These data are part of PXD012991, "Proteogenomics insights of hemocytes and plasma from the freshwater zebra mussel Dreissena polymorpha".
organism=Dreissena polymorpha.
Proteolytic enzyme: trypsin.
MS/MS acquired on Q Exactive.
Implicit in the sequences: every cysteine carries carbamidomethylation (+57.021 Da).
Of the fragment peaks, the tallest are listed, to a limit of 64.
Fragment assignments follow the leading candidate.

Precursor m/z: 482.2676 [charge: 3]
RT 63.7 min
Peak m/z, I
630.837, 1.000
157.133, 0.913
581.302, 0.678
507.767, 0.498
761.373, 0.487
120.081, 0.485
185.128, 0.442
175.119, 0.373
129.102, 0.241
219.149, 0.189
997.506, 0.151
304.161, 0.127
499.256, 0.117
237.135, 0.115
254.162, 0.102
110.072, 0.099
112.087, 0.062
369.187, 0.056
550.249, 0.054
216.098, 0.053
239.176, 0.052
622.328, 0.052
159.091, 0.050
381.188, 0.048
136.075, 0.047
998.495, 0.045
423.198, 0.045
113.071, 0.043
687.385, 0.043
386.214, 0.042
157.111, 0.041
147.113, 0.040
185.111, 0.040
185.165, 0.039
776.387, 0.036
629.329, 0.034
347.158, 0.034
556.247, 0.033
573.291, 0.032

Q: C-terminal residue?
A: R (arginine).

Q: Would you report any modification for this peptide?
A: Negative.

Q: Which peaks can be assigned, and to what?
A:
ion	m/z
y1+ +R	175.12
y3+ +PN	386.21
y6+ +PFM	761.37
y6++	381.19
y8++ +PR	507.77
y9++ +F	581.30
y10++ +V	630.84
y11++ +L	687.39
b2+ +AL	185.13
y3-NH3+	369.19
y8-NH3+	997.51
y8-NH3++	499.26
y10-NH3++	622.33
a2+	157.13
int(PR)	254.16
imm(R-NH3)	112.09
imm(F)	120.08

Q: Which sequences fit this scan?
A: ALVFPRPFMPNR 99%

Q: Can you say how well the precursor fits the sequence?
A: From the calculated m/z, 482.2676, an error of 0.0 ppm follows.